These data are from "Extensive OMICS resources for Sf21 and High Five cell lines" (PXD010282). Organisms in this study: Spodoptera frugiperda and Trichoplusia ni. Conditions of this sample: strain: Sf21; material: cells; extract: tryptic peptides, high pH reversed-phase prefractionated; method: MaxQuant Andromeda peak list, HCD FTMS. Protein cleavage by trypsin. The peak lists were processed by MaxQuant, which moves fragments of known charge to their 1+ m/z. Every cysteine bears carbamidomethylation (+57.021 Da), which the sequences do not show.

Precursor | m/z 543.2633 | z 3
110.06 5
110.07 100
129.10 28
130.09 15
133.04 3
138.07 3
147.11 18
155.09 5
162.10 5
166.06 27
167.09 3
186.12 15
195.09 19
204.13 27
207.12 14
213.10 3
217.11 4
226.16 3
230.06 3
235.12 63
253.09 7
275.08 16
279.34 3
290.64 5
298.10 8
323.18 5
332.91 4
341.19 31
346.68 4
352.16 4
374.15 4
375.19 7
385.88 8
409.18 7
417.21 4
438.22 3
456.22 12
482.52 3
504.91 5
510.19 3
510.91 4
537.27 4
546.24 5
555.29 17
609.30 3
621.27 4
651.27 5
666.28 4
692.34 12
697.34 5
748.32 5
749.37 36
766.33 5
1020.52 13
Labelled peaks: y1 +K 147.11; y2 +G 204.13; y3 +H 341.19; y4 +D 456.22; y5 +V 555.29; y6 +H 692.34; y6++ 346.68; y7 +G 749.37; y7++ 375.19; y10 +GTI 1020.52; y13++ +CNV 697.34; y14+++ +H 510.91; b2 +PH 235.12; b7 766.33; y1-H2O 129.10; y1-NH3 130.09; y2-H2O 186.12; y3-H2O 323.18; y5-H2O 537.27; b2-H2O 217.11; b7-H2O 748.32; a2 207.12; internal-GH-CO 167.09; internal-GH 195.09; internal-DH 253.09; internal-CN 275.08; internal-HC 298.10; internal-HVD 352.16; internal-CNV 374.15; internal-GHVD 409.18; Imm-H 110.07; Imm-C(cam) 133.04
Peptide: PHCNVGTIGHVDHGK
P(correct): 0.99
Elemental formula: C68H106N24O21S; Monoisotopic mass: 1626.7685 Da; Matched intensity: 82%; Backbone bonds with an ion: 11 of 14; Measured neutral mass: 1626.768 Da